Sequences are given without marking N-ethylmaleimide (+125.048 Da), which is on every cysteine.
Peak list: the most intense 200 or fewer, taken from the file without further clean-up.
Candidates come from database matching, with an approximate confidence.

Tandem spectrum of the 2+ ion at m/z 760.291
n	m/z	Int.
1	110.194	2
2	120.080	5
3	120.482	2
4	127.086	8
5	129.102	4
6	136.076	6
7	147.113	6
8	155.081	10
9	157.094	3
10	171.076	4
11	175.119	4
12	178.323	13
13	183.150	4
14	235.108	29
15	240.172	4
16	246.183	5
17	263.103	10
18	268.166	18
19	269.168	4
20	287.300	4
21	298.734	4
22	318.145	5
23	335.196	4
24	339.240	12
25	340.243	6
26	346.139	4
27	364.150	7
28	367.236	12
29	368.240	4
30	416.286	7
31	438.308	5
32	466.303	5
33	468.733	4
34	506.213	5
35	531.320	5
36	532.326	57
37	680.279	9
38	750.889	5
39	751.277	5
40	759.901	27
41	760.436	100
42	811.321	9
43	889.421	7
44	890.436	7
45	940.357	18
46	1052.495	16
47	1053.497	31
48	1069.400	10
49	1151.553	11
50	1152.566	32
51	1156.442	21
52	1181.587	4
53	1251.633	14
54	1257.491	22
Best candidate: DFTSEEMSSCMK [near certain]
Mods: only the fixed ones; Molecular formula: C61H94N14O25S3; Bonds covered: 8 of 11; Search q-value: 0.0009; Order not fixed by the main ion series: D1-F2, C10-M11
Annotation:
- 120.080: imm. F
- 129.102: y1-H2O
- 147.113: y1
- 235.108: a2
- 263.103: b2
- 346.139: b3-H2O
- 364.150: b3
- 506.213: y3
- 680.279: y5
- 751.277: p-H2O^2+
- 811.321: y6
- 940.357: y7
- 1069.400: y8
- 1156.442: y9
- 1257.491: y10

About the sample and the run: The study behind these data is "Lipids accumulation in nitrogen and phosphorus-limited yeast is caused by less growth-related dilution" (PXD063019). The study's record names Yarrowia lipolytica and Rhodotorula toruloides. Recorded for this sample: strain: IFO0880; material: cells; method: label-free data-dependent acquisition, Orbitrap Fusion Lumos. Proteolysis: trypsin. Fragmentation technique: HCD.